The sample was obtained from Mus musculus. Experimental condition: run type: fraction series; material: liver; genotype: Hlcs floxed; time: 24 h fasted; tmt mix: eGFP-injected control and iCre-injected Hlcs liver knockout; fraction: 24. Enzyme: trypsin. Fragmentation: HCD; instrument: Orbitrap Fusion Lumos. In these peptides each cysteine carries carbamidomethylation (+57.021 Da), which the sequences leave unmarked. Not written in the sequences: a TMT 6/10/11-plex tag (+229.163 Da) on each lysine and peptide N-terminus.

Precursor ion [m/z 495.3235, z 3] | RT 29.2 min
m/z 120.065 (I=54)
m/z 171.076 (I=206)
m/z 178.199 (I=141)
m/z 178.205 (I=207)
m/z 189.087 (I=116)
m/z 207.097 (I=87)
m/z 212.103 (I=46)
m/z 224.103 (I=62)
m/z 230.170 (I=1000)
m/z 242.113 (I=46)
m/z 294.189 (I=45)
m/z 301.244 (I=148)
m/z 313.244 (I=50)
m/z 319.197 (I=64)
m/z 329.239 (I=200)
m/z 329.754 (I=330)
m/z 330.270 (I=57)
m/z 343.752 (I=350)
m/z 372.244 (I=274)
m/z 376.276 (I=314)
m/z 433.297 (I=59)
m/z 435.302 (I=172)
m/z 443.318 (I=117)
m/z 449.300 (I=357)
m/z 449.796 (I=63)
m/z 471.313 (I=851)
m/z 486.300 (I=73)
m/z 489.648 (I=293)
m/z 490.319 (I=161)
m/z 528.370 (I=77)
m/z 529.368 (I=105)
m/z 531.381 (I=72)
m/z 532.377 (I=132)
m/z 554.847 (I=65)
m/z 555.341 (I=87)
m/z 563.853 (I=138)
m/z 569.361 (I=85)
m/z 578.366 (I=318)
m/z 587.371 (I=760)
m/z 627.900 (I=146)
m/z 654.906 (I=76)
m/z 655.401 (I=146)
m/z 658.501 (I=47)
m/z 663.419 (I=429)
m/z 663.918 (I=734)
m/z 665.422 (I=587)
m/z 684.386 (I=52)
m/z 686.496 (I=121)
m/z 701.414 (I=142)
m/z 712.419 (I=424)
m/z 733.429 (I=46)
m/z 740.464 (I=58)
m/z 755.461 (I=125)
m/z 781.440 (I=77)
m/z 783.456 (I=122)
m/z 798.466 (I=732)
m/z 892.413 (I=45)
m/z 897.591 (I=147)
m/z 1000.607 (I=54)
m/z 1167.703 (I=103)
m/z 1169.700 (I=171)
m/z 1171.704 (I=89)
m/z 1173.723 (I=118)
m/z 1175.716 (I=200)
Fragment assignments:
230.170: intact tag
294.189: y3++
301.244: a1
329.239: b1
343.752: b2++
376.276: y1
449.300: b4++
489.648: prec-NH3+++
490.319: y2
554.847: b6++
569.361: y3-H2O
578.366: y6++
587.371: y3
658.501: a2
684.386: y4-NH3
686.496: b2
701.414: y4
781.440: y5-NH3
798.466: y5
897.591: b4
Possible sequences:
  VKPNPNK - 0.99
Elemental formula: C59[13C]12H121N14[15N]3O16; Calculated mass: 1482.9491 Da; Error: -0.3 ppm; Bond coverage: 6 of 6; From protein: Tyrosine aminotransferase (Tat, Q8QZR1); Residues: 65-71; Residues whose order the peaks leave open: none